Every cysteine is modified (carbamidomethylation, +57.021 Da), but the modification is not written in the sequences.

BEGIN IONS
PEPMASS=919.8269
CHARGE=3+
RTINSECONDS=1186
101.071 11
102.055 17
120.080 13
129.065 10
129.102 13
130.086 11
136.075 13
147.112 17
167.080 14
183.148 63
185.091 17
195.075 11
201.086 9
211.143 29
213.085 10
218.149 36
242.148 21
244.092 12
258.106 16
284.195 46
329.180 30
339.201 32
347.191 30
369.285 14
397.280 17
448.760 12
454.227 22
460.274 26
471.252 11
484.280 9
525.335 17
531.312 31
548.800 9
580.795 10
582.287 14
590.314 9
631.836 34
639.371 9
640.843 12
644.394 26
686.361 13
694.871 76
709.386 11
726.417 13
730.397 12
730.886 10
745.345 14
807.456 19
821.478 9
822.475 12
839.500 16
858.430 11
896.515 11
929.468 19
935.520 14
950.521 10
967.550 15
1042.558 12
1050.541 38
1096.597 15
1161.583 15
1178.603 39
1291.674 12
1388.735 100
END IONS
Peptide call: LGIIQNSIGAETTAPIQDQYLAIEAK
P(correct): 99%
Molecular formula: C122H201N31O41; Calculated mass: 2756.4596 Da; Precursor mass error: -0.3 ppm; Share of listed intensity explained: 83%; Cleavages seen: 22 of 25; From protein: Beta-ureidopropionase (pyd3, Q964D8); Order not fixed by the main ion series: L1-I3
Peak assignments:
ion	m/z
y12	1388.735
y12^2	694.871
int PI-28	183.148
b3	284.195
y10	1178.603
y9	1050.541
y2	218.149
int PIQ	339.201
y5	531.312
y3-18	329.180
y3	347.191
int PI	211.143
y6	644.394
y4	460.274
int PIQD	454.227
int IQ	242.148
y7	807.456
immonium E	102.055
y1	147.112
b4	397.280
b5	525.335
b8	839.500
int GAE	258.106
b11	1096.597
b10	967.550
y10-17	1161.583
a4	369.285
int PIQDQ	582.287
y8	935.520
int PIQDQY	745.345
y1-18	129.102
immonium Y	136.075
b7	726.417
y12-17^2	686.361
int QD	244.092
y13^2	730.397
b8-17	822.475
y11	1291.674
y1-17	130.086
immonium Q	101.071
b7-17	709.386
b9	896.515
int GA	129.065
b10-17	950.521
y10-18^2	580.795
int AE	201.086
b6	639.371
b8-18	821.478

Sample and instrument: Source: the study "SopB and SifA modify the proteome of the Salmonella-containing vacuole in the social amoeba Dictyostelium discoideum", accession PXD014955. Organisms in this study: Dictyostelium discoideum and Salmonella enterica subsp. enterica serovar Typhimurium str. 14028S. Conditions of this sample: fraction: gel slice 6. Peptides were generated by digestion with trypsin. Setup: Q Exactive, HCD.